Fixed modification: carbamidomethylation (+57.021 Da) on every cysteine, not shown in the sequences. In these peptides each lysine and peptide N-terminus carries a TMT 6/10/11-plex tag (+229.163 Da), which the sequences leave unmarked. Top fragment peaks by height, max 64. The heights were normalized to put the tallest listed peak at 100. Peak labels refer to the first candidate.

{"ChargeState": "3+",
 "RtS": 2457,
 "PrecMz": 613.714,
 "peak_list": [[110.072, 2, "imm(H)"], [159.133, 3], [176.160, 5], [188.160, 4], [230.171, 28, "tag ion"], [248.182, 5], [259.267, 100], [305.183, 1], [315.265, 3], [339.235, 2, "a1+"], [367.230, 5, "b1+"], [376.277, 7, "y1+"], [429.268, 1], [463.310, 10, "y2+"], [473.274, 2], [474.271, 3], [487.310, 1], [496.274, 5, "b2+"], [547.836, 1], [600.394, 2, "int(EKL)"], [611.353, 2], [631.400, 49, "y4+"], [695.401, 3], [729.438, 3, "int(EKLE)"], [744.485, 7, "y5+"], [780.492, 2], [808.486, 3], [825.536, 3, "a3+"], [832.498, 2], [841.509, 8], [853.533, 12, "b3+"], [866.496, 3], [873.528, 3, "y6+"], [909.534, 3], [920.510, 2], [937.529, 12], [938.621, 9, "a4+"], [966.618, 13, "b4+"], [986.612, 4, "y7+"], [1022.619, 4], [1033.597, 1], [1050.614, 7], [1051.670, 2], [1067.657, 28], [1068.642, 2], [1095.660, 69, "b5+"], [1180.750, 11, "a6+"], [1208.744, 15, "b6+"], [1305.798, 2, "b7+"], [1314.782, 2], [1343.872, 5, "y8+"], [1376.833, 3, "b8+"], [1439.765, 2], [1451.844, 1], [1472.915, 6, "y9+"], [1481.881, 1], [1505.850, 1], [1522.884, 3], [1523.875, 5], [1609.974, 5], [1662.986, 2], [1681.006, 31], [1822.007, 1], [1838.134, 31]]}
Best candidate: HEKLEIPASK
Probability: 0.99
Alternatives: none in contention
Mods: only the fixed ones; Theoretical neutral mass: 1838.1234 Da; Share of listed intensity explained: 48%; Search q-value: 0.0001; Protein: Small ribosomal subunit protein uS8 (rpsH, P12879); Residues: 22-31; Taxon: Bacillus subtilis

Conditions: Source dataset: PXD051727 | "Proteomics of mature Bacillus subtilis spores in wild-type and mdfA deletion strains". Organism: Bacillus subtilis PY79. Conditions of this sample: strain: PY79; material: mature spores; extract: high pH reversed-phase peptide fraction; fraction: 5. Proteins were proteolysed with trypsin. Data were collected on Orbitrap Fusion.